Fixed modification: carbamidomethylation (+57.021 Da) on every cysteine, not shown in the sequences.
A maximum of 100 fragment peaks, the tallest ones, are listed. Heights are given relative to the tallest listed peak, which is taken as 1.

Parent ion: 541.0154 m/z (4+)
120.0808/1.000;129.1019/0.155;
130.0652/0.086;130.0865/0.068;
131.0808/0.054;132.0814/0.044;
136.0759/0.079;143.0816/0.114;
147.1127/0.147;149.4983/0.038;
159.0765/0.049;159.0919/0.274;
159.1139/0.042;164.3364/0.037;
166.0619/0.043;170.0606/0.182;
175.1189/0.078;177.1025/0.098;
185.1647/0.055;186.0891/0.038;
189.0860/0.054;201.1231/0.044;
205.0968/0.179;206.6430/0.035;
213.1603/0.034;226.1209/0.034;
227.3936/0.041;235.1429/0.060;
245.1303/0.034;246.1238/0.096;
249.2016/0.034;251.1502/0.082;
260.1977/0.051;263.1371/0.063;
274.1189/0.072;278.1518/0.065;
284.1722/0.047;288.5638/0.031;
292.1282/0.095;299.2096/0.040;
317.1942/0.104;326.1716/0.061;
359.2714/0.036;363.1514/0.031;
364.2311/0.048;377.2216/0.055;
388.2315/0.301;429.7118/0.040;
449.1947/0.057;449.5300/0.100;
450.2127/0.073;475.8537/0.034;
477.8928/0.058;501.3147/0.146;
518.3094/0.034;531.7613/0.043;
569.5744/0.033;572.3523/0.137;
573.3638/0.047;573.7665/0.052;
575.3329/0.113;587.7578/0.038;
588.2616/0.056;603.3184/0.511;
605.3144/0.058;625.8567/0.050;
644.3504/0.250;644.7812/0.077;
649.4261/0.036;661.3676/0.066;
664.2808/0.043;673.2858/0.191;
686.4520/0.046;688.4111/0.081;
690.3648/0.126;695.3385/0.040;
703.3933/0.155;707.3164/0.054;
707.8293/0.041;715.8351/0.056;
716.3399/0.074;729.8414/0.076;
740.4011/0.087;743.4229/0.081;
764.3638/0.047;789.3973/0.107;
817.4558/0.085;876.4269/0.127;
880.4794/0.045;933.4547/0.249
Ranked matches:
- WSLVGEHN[Ammonia-loss]MHNGLMAIAAAR	0.50
- WSLVGEHNMHN[Ammonia-loss]GLMAIAAAR	0.20
Positional isomers that this scan does not fully resolve.
Fragment matches for the leading candidate: y4 at 388.23, imm(W) at 159.09, b12²⁺ at 673.29, y7 at 703.39, y5 at 501.31, y6 at 572.35, y3 at 317.19, a2 at 246.12, y1 at 175.12, b11²⁺ at 644.78, b13²⁺ at 729.84, b2 at 274.12, b12³⁺ at 449.19, b12-H2O²⁺ at 664.28, b10²⁺ at 587.76

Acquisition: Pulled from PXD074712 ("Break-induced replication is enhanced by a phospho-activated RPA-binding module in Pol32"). Organisms in this study: Escherichia coli and Saccharomyces cerevisiae. Experimental condition: material: recombinant Trx-Pol32 RBM (aa 248-264) fusion protein expressed in E. coli; treatment: in vitro kinase reaction with TAP-tagged Cdc7. enzyme=trypsin. MS/MS on Orbitrap Exploris 480, fragmentation by HCD.